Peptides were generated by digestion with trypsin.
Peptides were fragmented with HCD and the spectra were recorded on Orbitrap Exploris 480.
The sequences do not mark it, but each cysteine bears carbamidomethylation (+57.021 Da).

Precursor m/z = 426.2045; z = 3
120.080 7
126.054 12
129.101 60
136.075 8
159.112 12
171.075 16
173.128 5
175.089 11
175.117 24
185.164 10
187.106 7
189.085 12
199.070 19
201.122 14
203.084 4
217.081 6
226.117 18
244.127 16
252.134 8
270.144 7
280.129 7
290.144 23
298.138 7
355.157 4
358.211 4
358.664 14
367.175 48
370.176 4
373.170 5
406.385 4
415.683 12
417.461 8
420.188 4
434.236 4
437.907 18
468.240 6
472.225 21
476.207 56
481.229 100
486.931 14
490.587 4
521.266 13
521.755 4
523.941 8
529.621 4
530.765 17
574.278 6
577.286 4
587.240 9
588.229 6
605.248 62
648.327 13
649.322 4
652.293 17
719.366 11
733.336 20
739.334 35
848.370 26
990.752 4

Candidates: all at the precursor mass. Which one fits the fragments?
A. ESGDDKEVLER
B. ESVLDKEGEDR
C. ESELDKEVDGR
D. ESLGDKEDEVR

Best fit: B
Per candidate, the matched b and y ions number 4 for A, 11 for B, 4 for C and 4 for D.

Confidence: 0.99
Fragment annotation:
| m/z | ion |
|---|---|
| 481.229 | y8²⁺ |
| 605.248 | y5 |
| 476.207 | y4 |
| 367.175 | y6²⁺ |
| 848.370 | y7 |
| 175.117 | y1 |
| 290.144 | y2 |
| 472.225 | y8-H2O²⁺ |
| 733.336 | y6 |
| 199.070 | b2-H2O |
| 530.765 | y9²⁺ |
| 244.127 | internal DK |
| 358.664 | y6-NH3²⁺ |
| 159.112 | internal SV-CO |
| 415.683 | y7-H2O²⁺ |
| 189.085 | a2 |
| 587.240 | y5-H2O |
| 187.106 | internal SV |
| 298.138 | b3-H2O |
| 217.081 | b2 |
| 588.229 | y5-NH3 |
| 574.278 | y10²⁺ |
| 373.170 | internal DKE |
| 521.755 | y9-H2O²⁺ |
| 355.157 | internal DKE-H2O |